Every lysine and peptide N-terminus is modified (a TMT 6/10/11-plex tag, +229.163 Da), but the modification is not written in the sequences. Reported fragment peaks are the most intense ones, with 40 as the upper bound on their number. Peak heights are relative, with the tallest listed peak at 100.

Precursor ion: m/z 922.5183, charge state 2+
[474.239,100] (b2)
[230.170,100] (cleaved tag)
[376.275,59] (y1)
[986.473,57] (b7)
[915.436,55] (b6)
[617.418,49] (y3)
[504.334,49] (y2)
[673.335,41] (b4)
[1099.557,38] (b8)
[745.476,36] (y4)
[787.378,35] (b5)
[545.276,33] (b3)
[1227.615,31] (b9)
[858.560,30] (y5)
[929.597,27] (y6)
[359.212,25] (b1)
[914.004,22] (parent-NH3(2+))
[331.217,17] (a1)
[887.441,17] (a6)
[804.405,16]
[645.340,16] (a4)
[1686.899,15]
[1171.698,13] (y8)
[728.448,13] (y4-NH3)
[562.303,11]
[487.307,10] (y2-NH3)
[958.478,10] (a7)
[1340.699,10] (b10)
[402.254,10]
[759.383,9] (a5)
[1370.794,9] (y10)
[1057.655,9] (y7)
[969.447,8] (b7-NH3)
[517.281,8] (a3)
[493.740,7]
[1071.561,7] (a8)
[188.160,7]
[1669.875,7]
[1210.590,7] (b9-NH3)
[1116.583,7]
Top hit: EDAQNQALQLQK, confident, 99%
Mods: only the fixed ones
Elemental formula: C73[13C]8H136N20[15N]2O26
Calculated mass: 1843.0205 Da
Matched intensity: 92%
Bond coverage: 11 of 11
Source protein: Restin homolog (CLIP-190, Q9VJE5)
Protein's organism: Drosophila melanogaster
Residues the ladder does not order: none

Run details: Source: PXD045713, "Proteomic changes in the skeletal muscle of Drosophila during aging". Organism: Drosophila melanogaster. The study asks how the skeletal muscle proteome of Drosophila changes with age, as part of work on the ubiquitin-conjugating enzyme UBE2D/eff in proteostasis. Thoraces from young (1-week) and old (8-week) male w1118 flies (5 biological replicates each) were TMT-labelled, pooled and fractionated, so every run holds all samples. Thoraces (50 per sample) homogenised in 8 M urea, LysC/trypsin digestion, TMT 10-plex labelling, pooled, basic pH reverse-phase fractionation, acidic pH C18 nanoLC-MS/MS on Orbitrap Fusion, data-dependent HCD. Sample details: run type: fraction series; strain: w1118; material: thorax (skeletal muscle), male; mixed conditions: age 1 week and 8 weeks; fraction: 9. Protein digestion was performed with trypsin. Measured on Orbitrap Fusion (HCD).